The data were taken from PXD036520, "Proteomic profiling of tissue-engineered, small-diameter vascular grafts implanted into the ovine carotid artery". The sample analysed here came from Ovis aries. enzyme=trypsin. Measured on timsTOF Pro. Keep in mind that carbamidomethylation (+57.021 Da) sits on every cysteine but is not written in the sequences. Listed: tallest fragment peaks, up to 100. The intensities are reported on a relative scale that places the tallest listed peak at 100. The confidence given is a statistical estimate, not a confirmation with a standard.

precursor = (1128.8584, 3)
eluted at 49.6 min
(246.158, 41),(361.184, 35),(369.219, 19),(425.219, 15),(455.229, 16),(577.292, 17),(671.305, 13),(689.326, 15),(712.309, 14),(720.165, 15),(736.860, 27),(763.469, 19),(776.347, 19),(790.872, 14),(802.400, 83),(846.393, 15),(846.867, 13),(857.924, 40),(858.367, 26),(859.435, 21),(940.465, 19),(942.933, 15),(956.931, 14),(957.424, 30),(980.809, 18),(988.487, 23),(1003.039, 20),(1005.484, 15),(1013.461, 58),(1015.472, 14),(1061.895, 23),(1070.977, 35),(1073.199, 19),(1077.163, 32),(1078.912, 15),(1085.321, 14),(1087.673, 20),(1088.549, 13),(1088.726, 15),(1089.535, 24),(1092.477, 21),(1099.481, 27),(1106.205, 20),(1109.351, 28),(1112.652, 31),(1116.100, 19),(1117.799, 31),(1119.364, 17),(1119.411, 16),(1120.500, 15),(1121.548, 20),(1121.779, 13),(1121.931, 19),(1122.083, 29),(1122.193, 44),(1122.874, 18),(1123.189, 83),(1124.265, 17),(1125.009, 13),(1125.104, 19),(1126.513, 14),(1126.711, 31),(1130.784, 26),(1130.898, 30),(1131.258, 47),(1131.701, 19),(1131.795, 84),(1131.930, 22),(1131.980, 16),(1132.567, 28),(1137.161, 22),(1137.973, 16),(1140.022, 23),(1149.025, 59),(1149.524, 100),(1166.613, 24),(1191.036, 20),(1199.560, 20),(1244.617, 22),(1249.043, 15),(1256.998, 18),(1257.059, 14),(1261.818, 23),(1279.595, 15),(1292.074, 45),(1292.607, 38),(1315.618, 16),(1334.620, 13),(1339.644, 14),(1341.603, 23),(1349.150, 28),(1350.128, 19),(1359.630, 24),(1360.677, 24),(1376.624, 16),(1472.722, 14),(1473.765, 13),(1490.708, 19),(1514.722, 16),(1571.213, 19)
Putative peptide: VGPDTERIYDDDFFQNLDGVTNALDNVDAR
Estimated probability: 90%
Formula: C145H218N40O54
Precursor error: -0.2 ppm
Explained intensity: 35%
Observed mass: 3383.553 Da
Stretches of unproven order: V1-R7, I8-F14, Q15-N16, N22-A23, D25-V27, A29-R30
Ions assigned: 246.158 = y2 | 361.184 = y3 | 671.305 = y6-H2O | 689.326 = y6 | 736.860 = y14++ | 802.400 = y7 | 857.924 = y16++ | 956.931 = b16++ | 1013.461 = b17++ | 1070.977 = b18++ | 1088.549 = y10 | 1099.481 = b19++ | 1122.874 = p-H2O+++ | 1123.189 = p-NH3+++ | 1140.022 = b20-H2O++ | 1149.025 = b20++ | 1149.524 = b20++ isotope | 1191.036 = b21-NH3++ | 1199.560 = b21++ | 1244.617 = y12 | 1292.074 = b23++ | 1315.618 = y23++ | 1339.644 = b24-H2O++ | 1359.630 = y13 | 1472.722 = y14